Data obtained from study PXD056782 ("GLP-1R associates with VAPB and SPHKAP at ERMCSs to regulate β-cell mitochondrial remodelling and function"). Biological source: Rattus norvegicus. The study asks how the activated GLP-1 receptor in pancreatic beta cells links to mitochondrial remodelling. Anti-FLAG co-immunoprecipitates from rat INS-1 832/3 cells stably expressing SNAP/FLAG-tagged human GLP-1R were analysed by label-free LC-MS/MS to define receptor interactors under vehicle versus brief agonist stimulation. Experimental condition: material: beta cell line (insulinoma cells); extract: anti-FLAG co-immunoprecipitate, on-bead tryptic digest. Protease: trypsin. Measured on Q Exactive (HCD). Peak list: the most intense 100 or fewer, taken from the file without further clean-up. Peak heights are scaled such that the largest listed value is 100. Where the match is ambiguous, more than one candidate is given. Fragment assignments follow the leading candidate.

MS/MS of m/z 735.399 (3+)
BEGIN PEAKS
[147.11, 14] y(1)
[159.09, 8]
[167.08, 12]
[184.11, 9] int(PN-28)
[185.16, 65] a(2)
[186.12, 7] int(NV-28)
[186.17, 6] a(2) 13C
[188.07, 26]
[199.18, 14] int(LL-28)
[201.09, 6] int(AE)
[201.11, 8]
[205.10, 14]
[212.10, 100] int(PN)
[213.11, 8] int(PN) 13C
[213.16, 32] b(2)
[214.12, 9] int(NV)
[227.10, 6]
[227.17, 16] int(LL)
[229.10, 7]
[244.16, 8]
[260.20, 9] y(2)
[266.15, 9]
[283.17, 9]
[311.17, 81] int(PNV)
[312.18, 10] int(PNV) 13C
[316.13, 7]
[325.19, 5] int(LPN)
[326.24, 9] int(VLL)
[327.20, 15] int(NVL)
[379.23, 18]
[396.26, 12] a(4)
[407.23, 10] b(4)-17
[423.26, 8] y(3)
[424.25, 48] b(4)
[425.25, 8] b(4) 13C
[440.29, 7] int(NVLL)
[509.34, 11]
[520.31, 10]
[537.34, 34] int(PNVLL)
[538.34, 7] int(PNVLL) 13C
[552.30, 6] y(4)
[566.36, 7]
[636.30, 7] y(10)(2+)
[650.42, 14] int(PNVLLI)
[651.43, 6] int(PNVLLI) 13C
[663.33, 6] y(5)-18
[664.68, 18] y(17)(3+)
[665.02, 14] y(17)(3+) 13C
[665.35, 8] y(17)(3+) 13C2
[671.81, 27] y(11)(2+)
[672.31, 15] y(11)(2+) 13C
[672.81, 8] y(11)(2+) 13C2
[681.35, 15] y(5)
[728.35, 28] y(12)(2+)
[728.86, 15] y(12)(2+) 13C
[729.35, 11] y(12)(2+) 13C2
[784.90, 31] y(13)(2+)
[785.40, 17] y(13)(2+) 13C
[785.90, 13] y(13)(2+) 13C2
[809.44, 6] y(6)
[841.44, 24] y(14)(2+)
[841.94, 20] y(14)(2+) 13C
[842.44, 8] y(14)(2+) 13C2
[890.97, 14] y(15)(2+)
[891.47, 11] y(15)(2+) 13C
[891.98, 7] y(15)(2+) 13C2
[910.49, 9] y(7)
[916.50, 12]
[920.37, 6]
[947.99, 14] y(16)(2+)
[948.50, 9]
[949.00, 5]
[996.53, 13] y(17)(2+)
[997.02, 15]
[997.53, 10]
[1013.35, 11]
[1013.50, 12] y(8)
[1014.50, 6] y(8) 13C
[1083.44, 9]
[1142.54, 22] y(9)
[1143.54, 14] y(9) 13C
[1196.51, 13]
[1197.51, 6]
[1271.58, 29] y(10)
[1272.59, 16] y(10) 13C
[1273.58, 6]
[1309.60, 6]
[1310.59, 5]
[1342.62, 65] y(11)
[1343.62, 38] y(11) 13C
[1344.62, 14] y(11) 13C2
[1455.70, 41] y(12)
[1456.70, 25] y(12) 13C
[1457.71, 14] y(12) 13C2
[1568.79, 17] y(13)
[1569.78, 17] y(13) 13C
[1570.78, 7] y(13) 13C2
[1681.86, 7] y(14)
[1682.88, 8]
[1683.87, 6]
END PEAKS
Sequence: VLPNVLLIAEECTKEEYIK - 99%
PTMs: none; Chemical formula: C100H166N22O31S; Specificity: one end was not made by the enzyme